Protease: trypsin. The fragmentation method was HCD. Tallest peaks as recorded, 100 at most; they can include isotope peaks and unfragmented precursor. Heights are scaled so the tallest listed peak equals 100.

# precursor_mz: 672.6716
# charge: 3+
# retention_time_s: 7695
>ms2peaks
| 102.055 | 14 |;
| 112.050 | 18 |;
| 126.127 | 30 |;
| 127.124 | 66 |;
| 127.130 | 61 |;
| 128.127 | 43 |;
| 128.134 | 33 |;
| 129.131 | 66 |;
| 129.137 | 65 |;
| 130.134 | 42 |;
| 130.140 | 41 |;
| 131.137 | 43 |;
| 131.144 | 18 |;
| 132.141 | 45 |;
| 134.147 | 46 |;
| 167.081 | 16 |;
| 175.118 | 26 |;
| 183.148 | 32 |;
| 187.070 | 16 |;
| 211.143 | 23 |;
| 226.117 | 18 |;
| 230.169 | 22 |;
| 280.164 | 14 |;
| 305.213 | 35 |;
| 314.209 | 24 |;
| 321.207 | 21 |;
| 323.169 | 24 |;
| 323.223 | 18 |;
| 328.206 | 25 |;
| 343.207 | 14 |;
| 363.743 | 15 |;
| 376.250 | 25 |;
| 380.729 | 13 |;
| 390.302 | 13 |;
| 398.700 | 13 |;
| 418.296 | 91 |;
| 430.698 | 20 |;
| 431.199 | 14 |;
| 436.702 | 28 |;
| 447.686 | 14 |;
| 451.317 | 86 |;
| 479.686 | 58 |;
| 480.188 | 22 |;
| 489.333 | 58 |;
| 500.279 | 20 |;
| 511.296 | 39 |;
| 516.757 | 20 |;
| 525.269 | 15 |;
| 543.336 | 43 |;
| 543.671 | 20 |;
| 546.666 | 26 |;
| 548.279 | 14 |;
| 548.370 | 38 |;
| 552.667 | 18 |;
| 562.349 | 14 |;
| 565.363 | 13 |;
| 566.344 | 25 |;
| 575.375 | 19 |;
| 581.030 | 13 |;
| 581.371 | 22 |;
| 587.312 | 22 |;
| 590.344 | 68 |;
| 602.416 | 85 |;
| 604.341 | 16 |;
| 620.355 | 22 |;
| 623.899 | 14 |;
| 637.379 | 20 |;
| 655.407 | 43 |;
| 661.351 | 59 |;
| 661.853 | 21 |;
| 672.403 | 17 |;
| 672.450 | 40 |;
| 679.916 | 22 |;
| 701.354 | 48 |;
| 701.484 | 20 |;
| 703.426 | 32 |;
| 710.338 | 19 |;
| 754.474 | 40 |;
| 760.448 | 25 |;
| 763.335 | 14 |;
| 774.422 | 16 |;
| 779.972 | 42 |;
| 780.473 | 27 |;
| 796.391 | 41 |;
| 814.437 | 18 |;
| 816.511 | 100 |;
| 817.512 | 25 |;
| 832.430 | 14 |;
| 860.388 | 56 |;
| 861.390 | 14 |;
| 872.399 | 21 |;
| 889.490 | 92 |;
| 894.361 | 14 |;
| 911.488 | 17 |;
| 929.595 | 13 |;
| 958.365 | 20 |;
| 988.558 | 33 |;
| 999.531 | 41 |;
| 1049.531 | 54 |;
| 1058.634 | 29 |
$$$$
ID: [TMTpro]-AILVDLEPGTM[Oxidation]DS[Phospho]VR
Estimated probability: 65%
Next best: [TMTpro]-AILVDLEPGT[Phospho]M[Oxidation]DSVR [30%]
The peaks do not settle the modification site.
Interpreted peaks (best match): immonium E at 102.06, reporter ion at 126.13, reporter ion at 127.12, reporter ion at 127.13, reporter ion at 128.13, reporter ion at 128.13, reporter ion at 129.13, reporter ion at 129.14, reporter ion at 130.13, reporter ion at 130.14, reporter ion at 131.14, reporter ion at 131.14, reporter ion at 132.14, reporter ion at 134.15, y1 at 175.12, tag ion at 305.21, y3-H3PO4 at 343.21, b1 at 376.25, y8-H3PO4++ at 430.70, y8-H3PO4++ isotope at 431.20, y8-CH4SO++ at 447.69, y8++ at 479.69, y8++ isotope at 480.19, b2 at 489.33, b3 at 602.42, b4 at 701.48, y7-H3PO4 at 763.34, b5 at 816.51, b5 isotope at 817.51, y8-H3PO4 at 860.39, y8-H3PO4 isotope at 861.39, y8-CH4SO at 894.36, b6 at 929.60, y8 at 958.37, b7 at 1058.63